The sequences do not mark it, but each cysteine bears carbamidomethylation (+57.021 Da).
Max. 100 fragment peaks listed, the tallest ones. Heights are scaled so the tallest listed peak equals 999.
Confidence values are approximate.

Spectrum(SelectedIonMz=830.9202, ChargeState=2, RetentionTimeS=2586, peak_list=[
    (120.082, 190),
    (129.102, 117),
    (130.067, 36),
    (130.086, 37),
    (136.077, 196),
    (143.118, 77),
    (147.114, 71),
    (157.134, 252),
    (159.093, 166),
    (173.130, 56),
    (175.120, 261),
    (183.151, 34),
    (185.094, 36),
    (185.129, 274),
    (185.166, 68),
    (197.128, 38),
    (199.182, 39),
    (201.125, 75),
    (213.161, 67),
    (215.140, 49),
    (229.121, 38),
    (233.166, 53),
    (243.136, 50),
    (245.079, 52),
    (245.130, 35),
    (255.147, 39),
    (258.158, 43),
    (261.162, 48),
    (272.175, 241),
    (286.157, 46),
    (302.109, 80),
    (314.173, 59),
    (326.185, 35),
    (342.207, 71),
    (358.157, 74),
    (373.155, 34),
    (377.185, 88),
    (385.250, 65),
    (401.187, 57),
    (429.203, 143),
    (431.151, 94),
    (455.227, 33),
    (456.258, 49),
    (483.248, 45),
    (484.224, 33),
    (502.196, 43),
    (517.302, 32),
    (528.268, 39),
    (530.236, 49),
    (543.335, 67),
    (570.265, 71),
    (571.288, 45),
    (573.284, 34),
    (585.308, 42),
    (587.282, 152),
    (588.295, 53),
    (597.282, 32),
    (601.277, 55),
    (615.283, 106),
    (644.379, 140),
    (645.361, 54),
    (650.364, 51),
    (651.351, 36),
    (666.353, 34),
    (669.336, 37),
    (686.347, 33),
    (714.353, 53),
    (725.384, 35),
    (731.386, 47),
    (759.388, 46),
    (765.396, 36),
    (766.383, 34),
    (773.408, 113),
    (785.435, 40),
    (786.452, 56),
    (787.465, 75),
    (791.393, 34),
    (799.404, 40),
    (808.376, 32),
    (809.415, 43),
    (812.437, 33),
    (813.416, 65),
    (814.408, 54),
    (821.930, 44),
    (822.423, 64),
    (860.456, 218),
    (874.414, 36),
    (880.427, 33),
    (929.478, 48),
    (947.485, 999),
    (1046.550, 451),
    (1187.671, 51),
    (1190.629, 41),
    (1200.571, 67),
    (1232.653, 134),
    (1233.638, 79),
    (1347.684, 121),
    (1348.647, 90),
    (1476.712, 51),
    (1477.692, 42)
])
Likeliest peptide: ALEDWVSSETSALPR
Reliability: 0.99
Not ruled out: none found
Modified residues: none
Calculated mass: 1659.8104 Da
Share of listed intensity explained: 49%
Source protein: DDB1- and CUL4-associated factor 8 (DCAF8, Q5TAQ9)
Residues: 135-149
Stretches of unproven order: A1-L2, S8-E9, S11-L13
Fragment annotation: 175.120 -> y1 +R | 272.175 -> y2 +P | 543.335 -> y5 +SAL | 644.379 -> y6 +T | 860.456 -> y8 +SE | 947.485 -> y9 +S | 1046.550 -> y10 +V | 1232.653 -> y11 +W | 1347.684 -> y12 +D | 1476.712 -> y13 +E | 185.129 -> b2 +AL | 314.173 -> b3 +E | 429.203 -> b4 +D | 615.283 -> b5 +W | 714.353 -> b6 +V | 255.147 -> y2-NH3 | 929.478 -> y9-H2O | 597.282 -> b5-H2O | 157.134 -> a2 | 215.140 -> internal LE-CO | 243.136 -> internal LE | 245.079 -> internal ED | 286.157 -> internal WV | 401.187 -> internal DWV | 159.093 -> imm W

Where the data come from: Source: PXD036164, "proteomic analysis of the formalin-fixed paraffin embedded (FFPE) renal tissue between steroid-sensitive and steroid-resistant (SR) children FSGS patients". The sample was taken from Homo sapiens. Conditions of this sample: material: kidney biopsy, formalin-fixed paraffin-embedded; clinical group: focal segmental glomerulosclerosis (children). The enzyme used for digestion was trypsin. Fragmentation: HCD; instrument: Q Exactive HF.